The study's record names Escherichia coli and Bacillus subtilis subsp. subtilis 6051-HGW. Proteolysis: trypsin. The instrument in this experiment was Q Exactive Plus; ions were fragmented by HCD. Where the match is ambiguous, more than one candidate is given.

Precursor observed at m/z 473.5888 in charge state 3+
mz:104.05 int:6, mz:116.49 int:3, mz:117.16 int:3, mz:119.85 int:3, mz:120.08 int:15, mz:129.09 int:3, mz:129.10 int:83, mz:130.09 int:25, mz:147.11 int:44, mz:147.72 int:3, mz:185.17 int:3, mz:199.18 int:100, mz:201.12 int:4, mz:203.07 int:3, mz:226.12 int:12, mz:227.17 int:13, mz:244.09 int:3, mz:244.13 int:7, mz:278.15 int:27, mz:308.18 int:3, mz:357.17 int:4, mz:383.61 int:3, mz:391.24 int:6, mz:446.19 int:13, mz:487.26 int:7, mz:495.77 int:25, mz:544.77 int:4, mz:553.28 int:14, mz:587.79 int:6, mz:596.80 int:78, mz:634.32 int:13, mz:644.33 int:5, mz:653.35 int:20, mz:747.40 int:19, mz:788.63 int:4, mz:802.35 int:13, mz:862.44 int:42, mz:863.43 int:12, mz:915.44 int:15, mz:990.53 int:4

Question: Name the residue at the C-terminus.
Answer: K, lysine.

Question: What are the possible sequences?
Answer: IISDKDLNEIMK (prob. 0.99)

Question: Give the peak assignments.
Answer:
104.05: imm. M
129.10: y1-H2O
130.09: y1-NH3
147.11: y1
199.18: a2
201.12: internal-IS
203.07: internal-SD
227.17: b2
244.09: internal-NE
244.13: internal-DK
278.15: y2
357.17: internal-LNE
391.24: y3
446.19: internal-SDKD
495.77: y8^2
544.77: y9-NH3^2
553.28: y9^2
587.79: y10-H2O^2
596.80: y10^2
634.32: y5
644.33: y11-H2O^2
747.40: y6
862.44: y7
990.53: y8

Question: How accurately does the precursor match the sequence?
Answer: The expected m/z is 473.5902, making the error -2.9 ppm.